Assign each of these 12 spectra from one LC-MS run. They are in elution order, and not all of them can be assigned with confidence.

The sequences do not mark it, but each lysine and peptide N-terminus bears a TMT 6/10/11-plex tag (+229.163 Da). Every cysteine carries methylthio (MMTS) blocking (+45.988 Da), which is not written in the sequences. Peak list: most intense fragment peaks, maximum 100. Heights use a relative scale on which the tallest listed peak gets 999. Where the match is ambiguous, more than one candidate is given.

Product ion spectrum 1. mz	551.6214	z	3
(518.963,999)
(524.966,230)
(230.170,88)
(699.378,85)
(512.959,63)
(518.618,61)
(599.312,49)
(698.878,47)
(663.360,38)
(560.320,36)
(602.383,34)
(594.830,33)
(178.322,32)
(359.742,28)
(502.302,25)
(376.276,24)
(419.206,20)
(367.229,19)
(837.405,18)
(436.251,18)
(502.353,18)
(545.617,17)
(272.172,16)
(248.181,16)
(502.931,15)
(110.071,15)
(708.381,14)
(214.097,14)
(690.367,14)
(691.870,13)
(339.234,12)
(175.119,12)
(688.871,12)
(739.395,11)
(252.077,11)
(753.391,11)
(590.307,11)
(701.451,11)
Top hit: HS[+79.9663]QGSEVSRK - strong, 85%
Intensity explained: 63% | Bonds covered: 4 of 9 | Protein: Myomesin-1 (Myom1, Q62234)
Fragment assignments: H immonium at 110.071, intact tag at 230.170, a1+ at 339.234, y4++ at 359.742, b1+ at 367.229, y1+ at 376.276, b6-H3PO4++ at 419.206, b2-H3PO4+ at 436.251, parent-H3PO4+++ at 518.963, parent-H2O+++ at 545.617, y8++ at 560.320, b9-H3PO4++ at 590.307, y9-H3PO4++ at 594.830, y3-NH3+ at 602.383, y4-NH3+ at 701.451, b6-H3PO4+ at 837.405

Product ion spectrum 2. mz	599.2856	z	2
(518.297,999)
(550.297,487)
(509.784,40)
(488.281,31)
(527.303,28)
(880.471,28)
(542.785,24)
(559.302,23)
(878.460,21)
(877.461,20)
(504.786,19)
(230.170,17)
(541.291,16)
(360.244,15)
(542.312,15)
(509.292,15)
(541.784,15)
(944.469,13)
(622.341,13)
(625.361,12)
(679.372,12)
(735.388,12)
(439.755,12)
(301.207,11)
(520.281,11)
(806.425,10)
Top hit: ASM[+15.9949]AHIS[+79.9663]R - very weak, 35%; AS[+79.9663]M[+15.9949]AHISR - very weak, 20%
Positional isomers that this scan does not fully resolve.
Fragment assignments (best match): intact tag at 230.170, b1+ at 301.207, a2+ at 360.244, b4-CH4SO+ at 542.312, parent-H3PO4++ at 550.297, b5-CH4SO+ at 679.372

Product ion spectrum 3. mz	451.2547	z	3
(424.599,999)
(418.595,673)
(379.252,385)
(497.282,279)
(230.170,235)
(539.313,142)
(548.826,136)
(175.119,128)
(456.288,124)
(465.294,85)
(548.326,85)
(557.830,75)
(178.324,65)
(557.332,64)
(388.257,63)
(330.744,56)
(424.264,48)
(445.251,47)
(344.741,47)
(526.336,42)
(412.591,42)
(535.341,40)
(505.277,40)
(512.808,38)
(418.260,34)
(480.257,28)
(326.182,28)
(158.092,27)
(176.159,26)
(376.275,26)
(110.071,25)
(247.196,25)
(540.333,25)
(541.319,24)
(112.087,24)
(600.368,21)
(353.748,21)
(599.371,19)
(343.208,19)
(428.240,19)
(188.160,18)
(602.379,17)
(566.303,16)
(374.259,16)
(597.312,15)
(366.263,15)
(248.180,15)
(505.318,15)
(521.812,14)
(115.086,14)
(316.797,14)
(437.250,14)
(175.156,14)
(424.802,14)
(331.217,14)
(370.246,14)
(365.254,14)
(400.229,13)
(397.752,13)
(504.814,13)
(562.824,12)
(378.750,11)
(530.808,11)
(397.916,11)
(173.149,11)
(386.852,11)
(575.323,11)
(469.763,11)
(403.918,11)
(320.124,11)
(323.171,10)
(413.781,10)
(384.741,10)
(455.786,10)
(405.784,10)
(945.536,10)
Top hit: TKS[+79.9663]PGPAR - very strong, 99%
Intensity explained: 46% | Bonds covered: 6 of 7 | Protein: Rho GTPase-activating protein SYDE1 (Syde1, Q9DBZ9)
Fragment assignments: R-NH3 immonium at 112.087, y1-NH3+ at 158.092, y1+ at 175.119, intact tag at 230.170, int. PGPA at 323.171, y3-NH3+ at 326.182, b1+ at 331.217, y3+ at 343.208, b2++ at 344.741, b3-H3PO4++ at 379.252, y4+ at 400.229, parent-H3PO4+++ at 418.595, b3++ at 428.240, parent-H2O+++ at 445.251, b5-H3PO4++ at 456.288, y5-NH3+ at 480.257, y5+ at 497.282, b6-H3PO4++ at 504.814, b5++ at 505.277, b6-H3PO4++ iso1 at 505.318, b7-H3PO4++ at 540.333, y6-H3PO4+ at 566.303

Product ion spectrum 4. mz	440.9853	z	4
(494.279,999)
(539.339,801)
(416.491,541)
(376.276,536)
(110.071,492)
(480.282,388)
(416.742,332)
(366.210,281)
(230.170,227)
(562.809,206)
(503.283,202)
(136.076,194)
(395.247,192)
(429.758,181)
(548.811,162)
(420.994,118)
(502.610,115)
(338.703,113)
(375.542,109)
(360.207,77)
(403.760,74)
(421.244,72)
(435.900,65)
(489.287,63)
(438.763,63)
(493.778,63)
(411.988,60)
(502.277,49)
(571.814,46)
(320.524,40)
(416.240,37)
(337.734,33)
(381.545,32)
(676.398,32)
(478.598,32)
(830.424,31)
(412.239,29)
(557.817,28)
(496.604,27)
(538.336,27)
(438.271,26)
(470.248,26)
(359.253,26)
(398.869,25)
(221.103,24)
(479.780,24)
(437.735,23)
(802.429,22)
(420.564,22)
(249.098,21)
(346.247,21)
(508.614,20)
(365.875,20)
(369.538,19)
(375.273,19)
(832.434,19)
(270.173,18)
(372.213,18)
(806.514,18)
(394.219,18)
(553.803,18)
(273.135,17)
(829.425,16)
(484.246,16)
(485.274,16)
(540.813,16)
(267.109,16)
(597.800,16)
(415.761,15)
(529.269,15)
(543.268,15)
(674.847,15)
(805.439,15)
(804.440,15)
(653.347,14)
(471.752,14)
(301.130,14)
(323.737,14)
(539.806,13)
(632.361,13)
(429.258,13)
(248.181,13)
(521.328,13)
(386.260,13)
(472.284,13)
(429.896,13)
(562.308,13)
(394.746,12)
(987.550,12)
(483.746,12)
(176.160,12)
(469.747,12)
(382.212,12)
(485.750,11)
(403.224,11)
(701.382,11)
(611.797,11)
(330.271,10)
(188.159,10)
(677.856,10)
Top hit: SKDS[+79.9663]EHYK - very strong, 99%
Intensity explained: 63% | Bonds covered: 6 of 7 | Protein: Calsequestrin-1 (Casq1, O09165)
Fragment assignments: H immonium at 110.071, Y immonium at 136.076, intact tag at 230.170, int. EH-H2O at 249.098, int. EH at 267.109, y2++ at 270.173, int. HY-CO at 273.135, int. HY at 301.130, b2++ at 337.734, y3++ at 338.703, y1-NH3+ at 359.253, y1+ at 376.276, y4-H2O++ at 394.219, b3++ at 395.247, y4++ at 403.224, parent-H3PO4++++ at 416.491, parent-H3PO4++++ iso1 at 416.742, b4-H3PO4++ at 429.758, y5-H3PO4++ at 437.735, b5-H3PO4++ at 494.279, y2-H2O+ at 521.328, y2+ at 539.339, b5++ at 543.268, b6-H3PO4++ at 562.809, b6++ at 611.797, y3+ at 676.398, y4+ at 805.439, b5-H3PO4+ at 987.550

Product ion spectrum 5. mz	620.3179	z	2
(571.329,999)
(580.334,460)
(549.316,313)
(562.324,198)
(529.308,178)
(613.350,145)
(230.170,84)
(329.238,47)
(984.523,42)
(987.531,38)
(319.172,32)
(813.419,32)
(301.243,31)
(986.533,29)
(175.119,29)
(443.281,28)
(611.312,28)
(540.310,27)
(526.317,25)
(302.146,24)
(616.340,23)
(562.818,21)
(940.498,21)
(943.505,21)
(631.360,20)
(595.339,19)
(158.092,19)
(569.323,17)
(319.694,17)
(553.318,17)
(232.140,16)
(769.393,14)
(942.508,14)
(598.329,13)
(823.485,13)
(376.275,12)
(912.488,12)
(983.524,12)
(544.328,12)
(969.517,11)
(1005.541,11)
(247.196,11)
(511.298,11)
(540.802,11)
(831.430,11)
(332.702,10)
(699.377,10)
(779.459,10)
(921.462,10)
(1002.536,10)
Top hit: VNTS[+79.9663]PISGR - strong, 95%
Intensity explained: 55% | Bonds covered: 7 of 8 | Protein: Titin (Ttn, A2ASS6)
Fragment assignments: y1-NH3+ at 158.092, y1+ at 175.119, intact tag at 230.170, y2+ at 232.140, a1+ at 301.243, y3-NH3+ at 302.146, y3+ at 319.172, b1+ at 329.238, b2+ at 443.281, y5-H2O+ at 511.298, b3-H2O+ at 526.317, y5+ at 529.308, b3+ at 544.328, parent-H3PO4++ at 571.329, y6-H3PO4+ at 598.329, parent-H2O++ at 611.312, b4-H3PO4+ at 613.350, y7-H3PO4+ at 699.377, y8-H3PO4+ at 813.419, b6-H3PO4+ at 823.485, b6+ at 921.462

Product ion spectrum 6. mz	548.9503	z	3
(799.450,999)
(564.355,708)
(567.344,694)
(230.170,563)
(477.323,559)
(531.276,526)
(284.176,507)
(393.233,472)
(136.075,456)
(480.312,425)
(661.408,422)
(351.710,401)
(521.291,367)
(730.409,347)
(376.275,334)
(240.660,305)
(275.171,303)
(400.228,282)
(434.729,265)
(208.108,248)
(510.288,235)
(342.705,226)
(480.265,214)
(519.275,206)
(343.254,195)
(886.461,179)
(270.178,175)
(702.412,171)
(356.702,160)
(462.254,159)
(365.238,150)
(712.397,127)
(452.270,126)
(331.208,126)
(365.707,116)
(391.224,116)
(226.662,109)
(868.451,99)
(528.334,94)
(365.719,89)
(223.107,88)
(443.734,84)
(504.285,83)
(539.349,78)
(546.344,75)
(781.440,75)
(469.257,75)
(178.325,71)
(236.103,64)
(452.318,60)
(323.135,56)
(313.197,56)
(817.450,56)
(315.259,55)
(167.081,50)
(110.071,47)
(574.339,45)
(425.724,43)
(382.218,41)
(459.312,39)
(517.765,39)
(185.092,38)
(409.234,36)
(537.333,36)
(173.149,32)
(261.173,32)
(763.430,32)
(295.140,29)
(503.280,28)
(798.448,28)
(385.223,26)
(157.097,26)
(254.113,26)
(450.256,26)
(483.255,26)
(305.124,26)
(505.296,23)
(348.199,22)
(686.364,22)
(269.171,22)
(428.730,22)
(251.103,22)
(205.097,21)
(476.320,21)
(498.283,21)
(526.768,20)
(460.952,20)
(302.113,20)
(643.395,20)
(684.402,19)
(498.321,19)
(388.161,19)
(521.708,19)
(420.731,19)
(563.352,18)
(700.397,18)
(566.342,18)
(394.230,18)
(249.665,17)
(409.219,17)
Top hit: LHSYSS[+79.9663]PSTK - strong, 95%
Intensity explained: 52% | Bonds covered: 9 of 9 | Protein: RNA-binding protein 15 (Rbm15, Q0VBL3)
Fragment assignments: H immonium at 110.071, Y immonium at 136.075, int. PS-CO at 157.097, int. PS-H2O at 167.081, int. PS at 185.092, int. SY-CO at 223.107, intact tag at 230.170, b2++ at 240.660, int. SY at 251.103, b3-H2O++ at 275.171, b3++ at 284.176, a1+ at 315.259, y4++ at 331.208, b1+ at 343.254, b4-H2O++ at 356.702, b4++ at 365.707, y5-H3PO4++ at 365.719, y1+ at 376.275, int. HSY at 388.161, b5++ at 409.219, y6-H3PO4++ at 409.234, b6-H3PO4++ at 443.734, a2+ at 452.318, y2-H2O+ at 459.312, y2+ at 477.323, b2+ at 480.312, a3+ at 539.349, y3-H2O+ at 546.344, y3+ at 564.355, b3+ at 567.344, y4-H2O+ at 643.395, y4+ at 661.408, a4+ at 702.412, b4-H2O+ at 712.397, b4+ at 730.409, b6-H3PO4+ at 886.461

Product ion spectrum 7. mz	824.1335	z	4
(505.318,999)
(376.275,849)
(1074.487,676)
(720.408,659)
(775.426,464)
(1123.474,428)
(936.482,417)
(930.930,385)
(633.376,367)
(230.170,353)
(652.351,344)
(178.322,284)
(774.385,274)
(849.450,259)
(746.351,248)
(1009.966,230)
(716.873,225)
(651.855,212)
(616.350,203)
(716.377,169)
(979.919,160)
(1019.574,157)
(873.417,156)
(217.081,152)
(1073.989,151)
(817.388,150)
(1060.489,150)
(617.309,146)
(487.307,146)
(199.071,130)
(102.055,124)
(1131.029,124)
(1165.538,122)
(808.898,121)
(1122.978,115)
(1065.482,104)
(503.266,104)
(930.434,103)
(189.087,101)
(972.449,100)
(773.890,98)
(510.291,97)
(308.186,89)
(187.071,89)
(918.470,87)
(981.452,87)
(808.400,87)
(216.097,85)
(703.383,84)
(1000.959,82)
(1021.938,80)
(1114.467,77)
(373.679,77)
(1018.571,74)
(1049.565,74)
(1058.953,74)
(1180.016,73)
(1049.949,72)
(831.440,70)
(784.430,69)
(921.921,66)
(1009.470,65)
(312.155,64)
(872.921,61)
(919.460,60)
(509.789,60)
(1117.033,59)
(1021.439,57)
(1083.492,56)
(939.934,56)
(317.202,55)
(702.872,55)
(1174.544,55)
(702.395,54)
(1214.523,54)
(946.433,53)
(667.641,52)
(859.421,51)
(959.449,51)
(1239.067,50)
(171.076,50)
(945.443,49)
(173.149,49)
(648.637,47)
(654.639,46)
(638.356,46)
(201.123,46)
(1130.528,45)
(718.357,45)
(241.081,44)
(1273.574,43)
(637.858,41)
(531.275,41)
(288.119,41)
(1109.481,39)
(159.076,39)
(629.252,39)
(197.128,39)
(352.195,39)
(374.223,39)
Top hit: SGENEAQKEDS[+79.9663]EDTGELSESQEK - very strong, 99%
Intensity explained: 58% | Bonds covered: 17 of 22 | Protein: SH3 domain-binding glutamic acid-rich protein (Sh3bgr, Q9WUZ7)
Fragment assignments: E immonium at 102.055, int. TG at 159.076, int. GE at 187.071, int. DT-CO at 189.087, int. DT-H2O at 199.071, int. LS at 201.123, int. SQ at 216.097, int. DT at 217.081, intact tag at 230.170, int. TGE at 288.119, y3-H2O++ at 308.186, b1+ at 317.202, y4-NH3++ at 352.195, b2+ at 374.223, y1+ at 376.275, y2-H2O+ at 487.307, b3+ at 503.266, y2+ at 505.318, y3-NH3+ at 616.350, b4+ at 617.309, y3+ at 633.376, b8++ at 651.855, y4-H2O+ at 702.395, y4-NH3+ at 703.383, b9++ at 716.377, b9++ iso1 at 716.873, a5+ at 718.357, y4+ at 720.408, b5+ at 746.351, b10++ at 773.890, b11-H3PO4++ at 808.400, b11-H3PO4++ iso1 at 808.898, b6+ at 817.388, y5-H2O+ at 831.440, y5+ at 849.450, b12-H3PO4++ at 872.921, y6-H2O+ at 918.470, y6-NH3+ at 919.460, b13-H3PO4++ at 930.434, y6+ at 936.482, b7+ at 945.443, b15-H3PO4++ at 1009.470, b14-NH3++ at 1021.439, b14-NH3++ iso1 at 1021.938, y7+ at 1049.565, b15-NH3++ at 1049.949, b16-H3PO4++ at 1073.989, b16-NH3++ at 1114.467, b16++ at 1122.978, b17-H3PO4++ at 1130.528, b18-NH3++ at 1214.523, y17++ at 1239.067

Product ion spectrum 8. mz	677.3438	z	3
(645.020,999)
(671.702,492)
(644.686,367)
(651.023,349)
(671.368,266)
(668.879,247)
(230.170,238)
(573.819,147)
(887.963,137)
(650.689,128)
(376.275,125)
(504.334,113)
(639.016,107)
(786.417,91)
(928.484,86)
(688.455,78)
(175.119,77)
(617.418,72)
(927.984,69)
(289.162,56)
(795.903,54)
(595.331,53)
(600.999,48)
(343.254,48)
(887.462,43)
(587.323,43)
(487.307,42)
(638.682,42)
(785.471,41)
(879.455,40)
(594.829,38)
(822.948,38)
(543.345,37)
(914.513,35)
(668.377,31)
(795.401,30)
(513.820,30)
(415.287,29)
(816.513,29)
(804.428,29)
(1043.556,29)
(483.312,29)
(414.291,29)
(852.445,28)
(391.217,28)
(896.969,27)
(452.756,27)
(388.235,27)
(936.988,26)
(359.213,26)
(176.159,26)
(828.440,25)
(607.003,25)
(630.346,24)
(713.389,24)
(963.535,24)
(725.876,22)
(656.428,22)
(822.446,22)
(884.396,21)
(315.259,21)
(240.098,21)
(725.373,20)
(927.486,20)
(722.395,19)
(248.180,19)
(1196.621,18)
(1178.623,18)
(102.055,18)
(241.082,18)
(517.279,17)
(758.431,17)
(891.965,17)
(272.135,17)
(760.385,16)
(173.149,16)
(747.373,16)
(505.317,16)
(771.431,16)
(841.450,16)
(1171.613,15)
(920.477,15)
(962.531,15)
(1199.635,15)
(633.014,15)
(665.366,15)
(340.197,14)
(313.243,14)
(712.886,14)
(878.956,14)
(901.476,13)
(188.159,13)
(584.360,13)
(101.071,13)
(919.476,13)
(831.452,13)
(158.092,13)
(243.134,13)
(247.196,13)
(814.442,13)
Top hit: LAS[+79.9663]TSDIEEKENR - strong, 90%
Intensity explained: 24% | Bonds covered: 9 of 12 | Protein: Protein phosphatase 1 regulatory subunit 12A (Ppp1r12a, Q9DBR7)
Fragment assignments: E immonium at 102.055, y1-NH3+ at 158.092, y1+ at 175.119, intact tag at 230.170, y2-NH3+ at 272.135, y2+ at 289.162, a1+ at 315.259, b1+ at 343.254, y4++ at 388.235, b2+ at 414.291, y5++ at 452.756, b3-H3PO4+ at 483.312, y6++ at 517.279, y7++ at 573.819, b4-H3PO4+ at 584.360, parent-H3PO4+++ at 644.686, y10++ at 725.373, y10++ iso1 at 725.876, y4-NH3+ at 758.431, b6-H3PO4+ at 786.417, y12-H3PO4++ at 795.401, y12-H3PO4++ iso1 at 795.903, b11-H3PO4++ at 822.446, b11-H3PO4++ iso1 at 822.948, b6+ at 884.396

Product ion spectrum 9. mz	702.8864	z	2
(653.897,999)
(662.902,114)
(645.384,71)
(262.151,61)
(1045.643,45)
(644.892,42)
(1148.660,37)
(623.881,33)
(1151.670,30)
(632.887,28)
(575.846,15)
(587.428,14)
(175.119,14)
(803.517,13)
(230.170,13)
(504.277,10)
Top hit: KFS[+79.9663]LESR - very strong, 99%
Intensity explained: 76% | Bonds covered: 4 of 6 | Protein: Obscurin (Obscn, A2AAJ9)
Fragment assignments: y1+ at 175.119, intact tag at 230.170, y2+ at 262.151, y4+ at 504.277, b1+ at 587.428, parent-H3PO4++ at 653.897, b3-H3PO4+ at 803.517, b5-H3PO4+ at 1045.643

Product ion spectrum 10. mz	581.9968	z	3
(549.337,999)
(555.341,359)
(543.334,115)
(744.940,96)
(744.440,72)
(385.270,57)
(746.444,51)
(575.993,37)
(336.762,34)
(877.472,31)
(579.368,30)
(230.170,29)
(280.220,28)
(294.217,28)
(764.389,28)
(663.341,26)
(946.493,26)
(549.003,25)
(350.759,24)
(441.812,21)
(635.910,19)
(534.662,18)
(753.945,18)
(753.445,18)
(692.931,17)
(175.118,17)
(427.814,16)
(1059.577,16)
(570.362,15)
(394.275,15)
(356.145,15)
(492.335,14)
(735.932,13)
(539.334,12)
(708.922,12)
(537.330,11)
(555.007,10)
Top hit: KLS[+79.9663]LTSSLNSR - very strong, 99%
Intensity explained: 60% | Bonds covered: 6 of 10 | Protein: Ras-specific guanine nucleotide-releasing factor 2 (Rasgrf2, P70392)
Fragment assignments: y1+ at 175.118, intact tag at 230.170, b1++ at 294.217, b2++ at 350.759, b3-H3PO4++ at 385.270, b4-H3PO4++ at 441.812, b5-H3PO4++ at 492.335, parent-H3PO4+++ at 549.337, parent-H2O+++ at 575.993, b7-H3PO4++ at 579.368, b8-H3PO4++ at 635.910, y6+ at 663.341, b9-H3PO4++ at 692.931, y7+ at 764.389, y8+ at 877.472, y9-H3PO4+ at 946.493, y10-H3PO4+ at 1059.577

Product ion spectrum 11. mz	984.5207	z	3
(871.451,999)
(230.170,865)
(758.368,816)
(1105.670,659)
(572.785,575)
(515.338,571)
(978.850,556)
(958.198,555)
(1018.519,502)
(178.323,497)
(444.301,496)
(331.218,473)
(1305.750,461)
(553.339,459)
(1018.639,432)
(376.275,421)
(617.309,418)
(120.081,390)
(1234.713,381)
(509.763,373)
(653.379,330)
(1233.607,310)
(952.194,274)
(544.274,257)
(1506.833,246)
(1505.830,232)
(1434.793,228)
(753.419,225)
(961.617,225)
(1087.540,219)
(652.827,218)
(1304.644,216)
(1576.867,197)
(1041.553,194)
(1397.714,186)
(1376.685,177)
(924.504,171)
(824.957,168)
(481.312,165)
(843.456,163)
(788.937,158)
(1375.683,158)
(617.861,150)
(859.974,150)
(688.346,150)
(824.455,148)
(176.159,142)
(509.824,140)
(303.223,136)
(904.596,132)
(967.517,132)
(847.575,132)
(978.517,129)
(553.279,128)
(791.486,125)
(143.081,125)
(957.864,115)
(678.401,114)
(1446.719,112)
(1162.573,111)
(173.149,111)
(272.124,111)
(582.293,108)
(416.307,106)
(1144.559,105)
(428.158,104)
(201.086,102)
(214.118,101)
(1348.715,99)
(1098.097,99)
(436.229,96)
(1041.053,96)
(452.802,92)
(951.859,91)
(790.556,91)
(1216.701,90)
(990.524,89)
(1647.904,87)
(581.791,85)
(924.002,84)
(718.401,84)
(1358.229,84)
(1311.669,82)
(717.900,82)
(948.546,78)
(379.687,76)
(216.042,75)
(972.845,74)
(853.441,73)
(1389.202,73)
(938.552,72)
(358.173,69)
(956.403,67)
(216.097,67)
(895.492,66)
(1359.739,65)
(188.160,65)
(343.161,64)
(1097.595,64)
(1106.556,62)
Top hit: TLAY[+79.9663]LFSGAAAAAEAESGGGGGKK - very strong, 99%
Intensity explained: 76% | Bonds covered: 22 of 23 | Protein: Myosin-1 (Myh1, Q5SX40)
Fragment assignments: F immonium at 120.081, int. AA at 143.081, int. AE at 201.086, int. AAA at 214.118, Y(ph) immonium at 216.042, int. SGA at 216.097, intact tag at 230.170, int. AAE at 272.124, a1+ at 303.223, b1+ at 331.218, int. AAAE at 343.161, y1+ at 376.275, a2+ at 416.307, int. LAY[+79.9663] at 428.158, b2+ at 444.301, y5++ at 452.802, y6++ at 481.312, y7++ at 509.824, b3+ at 515.338, y8++ at 553.339, y9++ at 617.861, y10++ at 653.379, y11++ at 717.900, y11++ iso1 at 718.401, y12++ at 753.419, b4+ at 758.368, y13++ at 788.937, y3+ at 790.556, y14++ at 824.455, y14++ iso1 at 824.957, a5+ at 843.456, y4+ at 847.575, b5-H2O+ at 853.441, y15++ at 859.974, b5+ at 871.451, y16++ at 895.492, y5+ at 904.596, y17++ at 924.002, y17++ iso1 at 924.504, parent-H3PO4+++ at 951.859, parent-H3PO4+++ iso1 at 952.194, y6+ at 961.617, y18++ at 967.517, parent-H2O+++ at 978.517, parent-NH3+++ at 978.850, a6+ at 990.524, b6+ at 1018.519, y7+ at 1018.639, y19++ at 1041.053, y19++ iso1 at 1041.553, b7-H2O+ at 1087.540, y20++ at 1097.595, y20++ iso1 at 1098.097, y8+ at 1105.670, b8-H2O+ at 1144.559, b8+ at 1162.573, y9-H2O+ at 1216.701, b9+ at 1233.607, y9+ at 1234.713, b10+ at 1304.644, y10+ at 1305.750, b11+ at 1375.683, b11+ iso1 at 1376.685, y11+ at 1434.793, b12+ at 1446.719, y12+ at 1505.830, y12+ iso1 at 1506.833, y13+ at 1576.867, y14+ at 1647.904

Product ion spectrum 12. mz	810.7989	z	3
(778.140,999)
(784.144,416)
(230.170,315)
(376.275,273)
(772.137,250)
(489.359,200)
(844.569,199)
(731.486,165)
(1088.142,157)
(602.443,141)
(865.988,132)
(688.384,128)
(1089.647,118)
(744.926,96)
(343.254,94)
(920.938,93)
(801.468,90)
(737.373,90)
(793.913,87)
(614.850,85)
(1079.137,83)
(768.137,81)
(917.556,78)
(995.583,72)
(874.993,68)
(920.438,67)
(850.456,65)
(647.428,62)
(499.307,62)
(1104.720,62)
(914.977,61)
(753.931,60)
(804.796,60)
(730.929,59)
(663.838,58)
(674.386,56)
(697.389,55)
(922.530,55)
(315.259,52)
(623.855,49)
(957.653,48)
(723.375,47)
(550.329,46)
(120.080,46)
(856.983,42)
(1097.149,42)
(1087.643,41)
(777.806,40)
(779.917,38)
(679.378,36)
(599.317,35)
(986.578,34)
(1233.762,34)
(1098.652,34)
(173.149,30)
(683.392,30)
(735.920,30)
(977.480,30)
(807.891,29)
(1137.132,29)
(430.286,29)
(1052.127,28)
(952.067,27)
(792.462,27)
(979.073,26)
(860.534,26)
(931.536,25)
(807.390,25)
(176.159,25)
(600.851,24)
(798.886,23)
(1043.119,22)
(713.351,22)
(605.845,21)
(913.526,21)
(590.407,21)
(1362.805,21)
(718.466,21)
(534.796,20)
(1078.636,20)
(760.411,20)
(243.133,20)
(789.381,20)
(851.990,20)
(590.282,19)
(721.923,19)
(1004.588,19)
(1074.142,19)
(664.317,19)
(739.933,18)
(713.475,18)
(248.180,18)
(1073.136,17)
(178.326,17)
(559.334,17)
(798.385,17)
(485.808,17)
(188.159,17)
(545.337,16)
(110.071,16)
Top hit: LSS[+79.9663]NKEEFILEILK - very strong, 99%
Intensity explained: 59% | Bonds covered: 13 of 13 | Protein: Titin (Ttn, A2ASS6)
Fragment assignments: F immonium at 120.080, intact tag at 230.170, int. LE at 243.133, a1+ at 315.259, b1+ at 343.254, y1+ at 376.275, b2+ at 430.286, b5-H3PO4++ at 485.808, y2+ at 489.359, b3-H3PO4+ at 499.307, b5++ at 534.796, b6-H3PO4++ at 550.329, b6++ at 599.317, y3+ at 602.443, b7-H3PO4++ at 614.850, b7++ at 663.838, b8-H3PO4++ at 688.384, y4-H2O+ at 713.475, y4+ at 731.486, b8++ at 737.373, b9-H3PO4++ at 744.926, parent-H3PO4+++ at 778.140, b9++ at 793.913, b10-H3PO4++ at 801.468, parent-H2O+++ at 804.796, y5+ at 844.569, b10++ at 850.456, y10++ at 860.534, b11-H3PO4++ at 865.988, b11++ at 914.977, y11++ at 917.556, b12-H3PO4++ at 922.530, y12-H3PO4++ at 952.067, y6+ at 957.653, b13-H3PO4++ at 979.073, y13-H3PO4++ at 995.583, y7+ at 1104.720, y8+ at 1233.762, y9+ at 1362.805

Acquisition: The specimen is from Mus musculus. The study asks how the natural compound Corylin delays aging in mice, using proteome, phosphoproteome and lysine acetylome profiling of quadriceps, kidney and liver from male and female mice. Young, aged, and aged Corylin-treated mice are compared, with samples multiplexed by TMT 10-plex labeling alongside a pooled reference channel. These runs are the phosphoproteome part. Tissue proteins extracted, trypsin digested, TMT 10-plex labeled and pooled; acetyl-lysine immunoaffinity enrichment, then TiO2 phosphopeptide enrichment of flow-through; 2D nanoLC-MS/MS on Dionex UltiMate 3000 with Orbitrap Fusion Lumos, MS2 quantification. Experimental condition: strain: C57BL/6J; material: quadriceps muscle; extract: TiO2 phosphopeptide enrichment (acetyl-lysine flow-through); sex: female; mixed groups: young, aged, aged + Corylin, pooled reference. Peptides were generated by digestion with trypsin. What were the spectra measured on? Orbitrap Fusion Lumos.